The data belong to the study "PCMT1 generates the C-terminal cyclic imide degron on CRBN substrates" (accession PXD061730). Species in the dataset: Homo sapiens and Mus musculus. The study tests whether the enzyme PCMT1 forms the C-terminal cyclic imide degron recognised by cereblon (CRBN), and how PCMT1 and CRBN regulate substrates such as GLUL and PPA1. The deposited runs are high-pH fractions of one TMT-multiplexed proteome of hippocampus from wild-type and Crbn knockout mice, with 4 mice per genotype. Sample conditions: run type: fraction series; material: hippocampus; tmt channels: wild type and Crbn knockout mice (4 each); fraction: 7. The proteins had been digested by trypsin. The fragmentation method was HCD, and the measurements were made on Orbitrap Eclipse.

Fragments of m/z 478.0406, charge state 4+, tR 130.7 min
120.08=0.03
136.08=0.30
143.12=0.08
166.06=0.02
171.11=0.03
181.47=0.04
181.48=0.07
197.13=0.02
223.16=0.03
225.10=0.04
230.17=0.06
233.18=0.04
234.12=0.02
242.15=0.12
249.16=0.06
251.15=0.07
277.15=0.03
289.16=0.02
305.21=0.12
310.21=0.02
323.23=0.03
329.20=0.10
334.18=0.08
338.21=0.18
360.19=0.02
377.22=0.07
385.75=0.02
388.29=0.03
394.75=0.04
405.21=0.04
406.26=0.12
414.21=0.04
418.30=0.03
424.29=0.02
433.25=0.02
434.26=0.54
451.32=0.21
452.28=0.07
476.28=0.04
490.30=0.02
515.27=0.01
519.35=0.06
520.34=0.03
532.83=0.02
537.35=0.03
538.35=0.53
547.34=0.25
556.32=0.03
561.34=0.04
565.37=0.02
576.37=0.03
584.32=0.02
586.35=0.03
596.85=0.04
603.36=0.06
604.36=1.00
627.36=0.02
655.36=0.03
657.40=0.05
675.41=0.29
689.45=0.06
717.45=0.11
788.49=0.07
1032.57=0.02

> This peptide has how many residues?
Residues: 12.

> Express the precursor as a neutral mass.
1908.133 Da, calculated as (m/z − 1.00728) × 4.

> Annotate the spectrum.
y(1) +K[TMTpro] (451.32), y(2) +S (538.35), y(3) +H (675.41), y(3)++ (338.21), y(4)++ +L (394.75), y(5)++ +Y (476.28), y(6)++ +L (532.83), y(7)++ +G (561.34), y(8)++ +A (596.85), b(1) +[TMTpro]-E (434.26), b(2) +L (547.34), b(3) +G (604.36), b(4) +I (717.45), y(2)-H2O (520.34), y(3)-H2O (657.40), y(3)-H2O++ (329.20), y(4)-H2O++ (385.75), b(3)-H2O (586.35), a(1) (406.26), a(2) (519.35), a(3) (576.37), a(4) (689.45), int(LG-CO) (143.12), int(LG) (171.11), int(LH-CO) (223.16), int(HS) (225.10), int(GIA) (242.15), int(LY-CO) (249.16), int(LH) (251.15), int(LY) (277.15), int(GLY) (334.18), int(AGLY) (405.21), int(YLH) (414.21), imm Y (136.08), cleaved tag (305.21)

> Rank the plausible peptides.
[TMTpro]-ELGIAGLYLHSK[TMTpro]
Probability correct: 0.99